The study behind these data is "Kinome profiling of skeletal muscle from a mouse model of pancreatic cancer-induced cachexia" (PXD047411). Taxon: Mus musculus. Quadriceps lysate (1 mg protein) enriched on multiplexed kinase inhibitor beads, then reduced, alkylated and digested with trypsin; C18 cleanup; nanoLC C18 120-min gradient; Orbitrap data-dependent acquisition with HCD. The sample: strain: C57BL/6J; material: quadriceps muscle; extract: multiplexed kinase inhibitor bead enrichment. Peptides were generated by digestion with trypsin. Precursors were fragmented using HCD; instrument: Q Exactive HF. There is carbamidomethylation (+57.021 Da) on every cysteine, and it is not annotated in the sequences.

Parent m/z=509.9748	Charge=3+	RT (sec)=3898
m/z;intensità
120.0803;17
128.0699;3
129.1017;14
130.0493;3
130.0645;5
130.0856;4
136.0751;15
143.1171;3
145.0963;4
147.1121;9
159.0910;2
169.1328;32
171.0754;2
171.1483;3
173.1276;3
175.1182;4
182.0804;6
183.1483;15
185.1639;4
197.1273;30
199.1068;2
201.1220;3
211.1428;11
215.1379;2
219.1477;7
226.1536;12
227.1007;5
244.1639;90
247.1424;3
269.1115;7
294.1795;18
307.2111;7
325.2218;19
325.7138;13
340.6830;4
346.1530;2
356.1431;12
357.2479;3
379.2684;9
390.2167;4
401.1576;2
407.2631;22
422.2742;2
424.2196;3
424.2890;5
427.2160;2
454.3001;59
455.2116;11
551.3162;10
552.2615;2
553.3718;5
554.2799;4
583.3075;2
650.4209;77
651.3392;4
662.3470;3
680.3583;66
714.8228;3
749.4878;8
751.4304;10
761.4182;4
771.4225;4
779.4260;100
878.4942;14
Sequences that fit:
- KPVPEEVVPVPIPK | high, 99%
Elemental formula: C73H122N16O19
Theoretical neutral mass: 1526.9072 Da
Error: -3.0 ppm
Matched intensity: 84%
Backbone bonds with an ion: 12 of 13
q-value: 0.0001
From protein: Titin (Ttn, A2ASS6)
Taxon: Mus musculus
Labelled peaks: 129.1017: y1-H2O; 130.0856: y1-NH3; 147.1121: y1; 169.1328: PV-CO internal; 183.1483: PI-CO internal; 197.1273: PV internal; 199.1068: PE-CO internal; 211.1428: PI internal; 226.1536: b2; 227.1007: PE internal; 244.1639: y2; 294.1795: PVP internal; 307.2111: b3-H2O; 325.2218: b3; 325.7138: y6^2; 340.6830: b6^2; 356.1431: PEE internal; 357.2479: y3; 390.2167: b7^2; 407.2631: PVPI internal; 422.2742: b4; 454.3001: y4; 455.2116: VPEE internal; 551.3162: b5; 552.2615: PVPEE internal; 553.3718: y5; 554.2799: PEEVV internal; 650.4209: y6; 662.3470: b6-H2O; 680.3583: b6; 749.4878: y7; 751.4304: a7; 761.4182: b7-H2O; 779.4260: b7; 878.4942: b8